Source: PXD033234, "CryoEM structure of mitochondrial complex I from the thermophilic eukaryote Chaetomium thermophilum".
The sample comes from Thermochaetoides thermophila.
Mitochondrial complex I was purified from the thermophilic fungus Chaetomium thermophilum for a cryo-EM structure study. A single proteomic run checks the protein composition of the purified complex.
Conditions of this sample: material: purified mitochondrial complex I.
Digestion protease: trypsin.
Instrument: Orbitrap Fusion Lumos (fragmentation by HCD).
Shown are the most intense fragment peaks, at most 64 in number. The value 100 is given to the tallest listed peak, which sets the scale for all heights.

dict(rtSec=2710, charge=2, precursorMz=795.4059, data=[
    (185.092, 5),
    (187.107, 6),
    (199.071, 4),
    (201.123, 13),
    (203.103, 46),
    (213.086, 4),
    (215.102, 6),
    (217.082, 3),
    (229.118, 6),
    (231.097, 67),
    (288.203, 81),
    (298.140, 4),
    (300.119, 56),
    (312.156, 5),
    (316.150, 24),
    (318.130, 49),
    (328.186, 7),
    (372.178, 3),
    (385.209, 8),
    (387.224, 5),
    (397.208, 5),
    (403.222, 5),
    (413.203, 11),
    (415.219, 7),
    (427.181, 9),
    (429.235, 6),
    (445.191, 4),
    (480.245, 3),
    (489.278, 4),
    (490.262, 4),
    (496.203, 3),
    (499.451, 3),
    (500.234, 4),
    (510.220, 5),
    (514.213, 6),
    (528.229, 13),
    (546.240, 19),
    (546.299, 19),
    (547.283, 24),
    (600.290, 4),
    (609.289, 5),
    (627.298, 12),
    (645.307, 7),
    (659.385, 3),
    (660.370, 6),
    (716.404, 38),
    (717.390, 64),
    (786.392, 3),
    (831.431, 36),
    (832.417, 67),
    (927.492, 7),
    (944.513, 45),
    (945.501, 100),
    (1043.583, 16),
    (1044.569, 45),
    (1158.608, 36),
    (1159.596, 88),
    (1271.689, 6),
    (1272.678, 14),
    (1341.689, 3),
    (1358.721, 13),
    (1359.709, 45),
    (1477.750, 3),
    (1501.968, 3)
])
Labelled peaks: 945.501 is y9+, 1159.596 is y11+, 288.203 is y2+, 231.097 is b2+, 832.417 is y8+, 717.390 is y7+, 300.119 is b3-H2O+, 318.130 is b3+, 203.103 is a2+, 1044.569 is y10+, 1359.709 is y13+, 316.150 is internal SID, 547.283 is y5+, 546.240 is b5+, 1272.678 is y12+, 528.229 is b5-H2O+, 201.123 is internal SI, 627.298 is b6-H2O+, 413.203 is b4-H2O+, 385.209 is internal VLDG, 927.492 is y9-H2O+, 415.219 is internal SIDV, 328.186 is internal IDV, 645.307 is b6+, 187.107 is internal DV-CO, 215.102 is internal DV, 660.370 is y6+, 229.118 is internal ID, 298.140 is internal SID-H2O, 199.071 is internal ES-H2O, 490.262 is y4+, 445.191 is internal ESID, 213.086 is b2-H2O+, 786.392 is precursor-H2O++, 217.082 is internal ES
Proposed peptide: TESIDVLDGLGSN(deam)IR (near certain)
PTMs: deamidation on N13
Calculated monoisotopic mass: 1588.7944 Da
Mass error: +1.8 ppm
Share of listed intensity explained: 75%
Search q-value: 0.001
From protein: NADH-ubiquinone oxidoreductase 78 kDa subunit, mitochondrial (CTHT_0005960, G0RYA1)
Species: Chaetomium thermophilum
Measured neutral mass: 1588.797 Da